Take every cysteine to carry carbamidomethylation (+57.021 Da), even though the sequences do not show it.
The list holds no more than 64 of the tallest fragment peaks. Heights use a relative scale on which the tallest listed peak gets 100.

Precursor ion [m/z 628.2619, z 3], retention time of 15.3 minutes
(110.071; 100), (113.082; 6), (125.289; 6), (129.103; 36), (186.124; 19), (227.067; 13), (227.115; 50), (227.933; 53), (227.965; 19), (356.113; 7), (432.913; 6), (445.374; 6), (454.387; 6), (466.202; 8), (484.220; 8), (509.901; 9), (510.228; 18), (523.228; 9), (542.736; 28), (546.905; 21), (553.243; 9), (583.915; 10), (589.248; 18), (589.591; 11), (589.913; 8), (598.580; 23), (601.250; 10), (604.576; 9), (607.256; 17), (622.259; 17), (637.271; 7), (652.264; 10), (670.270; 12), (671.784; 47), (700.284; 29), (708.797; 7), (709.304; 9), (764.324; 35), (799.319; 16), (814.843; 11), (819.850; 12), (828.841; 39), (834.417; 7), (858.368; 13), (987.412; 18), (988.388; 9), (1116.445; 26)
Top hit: (pyro)-QDEGKEEEREADQEHA
Confidence: 99%
Other candidates: n/a
Mods: cyclisation to pyroglutamate on the N-terminus; Formula: C74H111N23O35; Precursor error: +1.4 ppm; Matched intensity: 56%; Bond coverage: 10 of 15; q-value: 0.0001
Peak labels:
- immonium H, 110.071
- internal GK, 186.124
- b2, 227.067
- y2, 227.115
- b3, 356.113
- y4-18, 466.202
- y4, 484.220
- y13^3, 509.901
- b5-18, 523.228
- b9^2, 542.736
- b10^2, 607.256
- p-18^3, 622.259
- b6-18, 652.264
- b6, 670.270
- y11^2, 671.784
- b12^2, 700.284
- b13^2, 764.324
- b7, 799.319
- y14-18^2, 819.850
- b14^2, 828.841

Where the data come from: Species in the dataset: Mus musculus and Heterocephalus glaber. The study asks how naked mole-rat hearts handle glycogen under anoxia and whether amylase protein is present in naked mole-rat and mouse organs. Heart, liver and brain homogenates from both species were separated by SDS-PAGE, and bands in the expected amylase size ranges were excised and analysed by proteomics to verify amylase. The sample: extract: in-gel tryptic digest. The proteins underwent trypsin digestion. The spectra come from Orbitrap Exploris 480, and fragmentation was by HCD.